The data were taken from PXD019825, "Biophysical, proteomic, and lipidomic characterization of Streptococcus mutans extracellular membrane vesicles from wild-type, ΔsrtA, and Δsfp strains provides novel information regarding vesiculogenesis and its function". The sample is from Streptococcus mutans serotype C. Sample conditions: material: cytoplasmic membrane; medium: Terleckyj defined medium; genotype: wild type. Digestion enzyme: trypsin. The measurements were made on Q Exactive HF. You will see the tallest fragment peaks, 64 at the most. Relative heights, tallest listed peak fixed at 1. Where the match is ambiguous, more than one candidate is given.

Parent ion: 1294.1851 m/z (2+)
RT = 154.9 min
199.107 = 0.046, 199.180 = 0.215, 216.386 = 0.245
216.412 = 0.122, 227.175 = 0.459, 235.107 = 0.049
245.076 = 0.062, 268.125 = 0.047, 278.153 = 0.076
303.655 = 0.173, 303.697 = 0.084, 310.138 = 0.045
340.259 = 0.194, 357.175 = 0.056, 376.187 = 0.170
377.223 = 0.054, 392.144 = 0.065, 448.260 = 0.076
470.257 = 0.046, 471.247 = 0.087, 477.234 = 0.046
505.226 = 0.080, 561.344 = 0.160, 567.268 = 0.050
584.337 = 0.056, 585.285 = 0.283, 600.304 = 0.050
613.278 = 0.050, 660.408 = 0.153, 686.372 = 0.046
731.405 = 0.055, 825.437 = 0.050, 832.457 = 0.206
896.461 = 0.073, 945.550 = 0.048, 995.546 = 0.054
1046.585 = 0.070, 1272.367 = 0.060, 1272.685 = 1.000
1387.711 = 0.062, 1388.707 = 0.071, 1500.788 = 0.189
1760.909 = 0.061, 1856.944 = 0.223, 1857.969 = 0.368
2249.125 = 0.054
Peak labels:
199.107 → internal PT
199.180 → a2
227.175 → b2
245.076 → internal DE
278.153 → y2
340.259 → b3
357.175 → internal PTSA
376.187 → internal LFD
377.223 → y3
392.144 → internal FDE
448.260 → y4
470.257 → internal PTSAL
505.226 → internal LFDE
561.344 → y5
584.337 → b5-H2O
585.285 → internal PTSALD
613.278 → internal PETIGD
660.408 → y6
731.405 → b6
832.457 → y8
945.550 → y9
1046.585 → y10
1272.685 → y12
1387.711 → y13
1388.707 → y13 isotope
1500.788 → y14
1856.944 → y18
Candidate sequences:
1) LLLFDEPTSALDPETIGDVLAVMK (almost certain)
Precursor error: +2.1 ppm
Bonds covered: 14 of 23
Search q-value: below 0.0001
From protein: Amino acid ABC transporter ATP-binding protein (IGS65_001115, A0AAX1K3Q1)
Observed mass: 2586.356 Da
Order not fixed by the main ion series: F4-E6, P7-A10, P13-E14, G17-D18, M23-K24